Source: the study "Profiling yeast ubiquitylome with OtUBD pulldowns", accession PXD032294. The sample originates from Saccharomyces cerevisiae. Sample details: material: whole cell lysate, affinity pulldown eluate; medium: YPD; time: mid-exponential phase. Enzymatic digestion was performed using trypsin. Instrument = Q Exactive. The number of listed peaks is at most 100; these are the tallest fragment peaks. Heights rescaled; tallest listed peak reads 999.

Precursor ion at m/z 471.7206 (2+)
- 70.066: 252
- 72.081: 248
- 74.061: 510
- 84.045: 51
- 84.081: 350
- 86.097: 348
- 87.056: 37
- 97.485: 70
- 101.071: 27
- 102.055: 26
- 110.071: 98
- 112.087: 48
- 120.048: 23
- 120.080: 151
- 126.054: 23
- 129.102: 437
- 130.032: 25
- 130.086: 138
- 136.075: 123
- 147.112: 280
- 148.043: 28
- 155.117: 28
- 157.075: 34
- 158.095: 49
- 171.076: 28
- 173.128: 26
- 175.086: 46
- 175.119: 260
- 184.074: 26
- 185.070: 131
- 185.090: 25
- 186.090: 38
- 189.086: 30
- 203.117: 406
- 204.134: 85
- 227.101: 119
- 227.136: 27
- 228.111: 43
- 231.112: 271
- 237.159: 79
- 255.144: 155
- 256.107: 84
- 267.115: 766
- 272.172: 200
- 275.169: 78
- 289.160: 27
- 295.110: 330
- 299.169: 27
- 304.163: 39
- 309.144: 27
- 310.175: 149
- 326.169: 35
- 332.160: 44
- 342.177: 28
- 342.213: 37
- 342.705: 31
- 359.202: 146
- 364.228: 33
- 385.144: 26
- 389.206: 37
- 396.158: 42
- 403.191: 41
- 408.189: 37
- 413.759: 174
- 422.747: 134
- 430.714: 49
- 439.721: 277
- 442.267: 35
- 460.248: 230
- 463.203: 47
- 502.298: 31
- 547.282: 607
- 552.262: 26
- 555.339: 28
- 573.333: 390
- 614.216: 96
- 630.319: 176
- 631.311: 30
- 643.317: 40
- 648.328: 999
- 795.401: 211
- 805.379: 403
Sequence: M[Oxidation]FTSTSPR
Match probability: 99%
PTMs: oxidation on M1 | Chemical formula: C39H63N11O14S | Theoretical neutral mass: 941.4277 Da | Precursor error: -1.1 ppm | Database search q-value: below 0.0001 | Species: Saccharomyces cerevisiae | Measured neutral mass: 941.427 Da
Peak annotations: imm(P) at 70.066, imm(T) at 74.061, imm(R-NH3) at 112.087, a1 at 120.048, imm(F) at 120.080, y1-NH3 at 158.095, int. TS-H2O at 171.076, y1 at 175.119, int. SP at 185.090, int. TS at 189.086, b2-CH4SO at 231.112, y2-NH3 at 255.144, a2 at 267.115, y2 at 272.172, b2 at 295.110, b3-CH4SO at 332.160, y3-NH3 at 342.177, y3 at 359.202, b3 at 396.158, prec-CH4SO^2 at 439.721, y4 at 460.248, prec-NH3^2 at 463.203, y5 at 547.282, y6-H2O at 630.319, y6 at 648.328, y7 at 795.401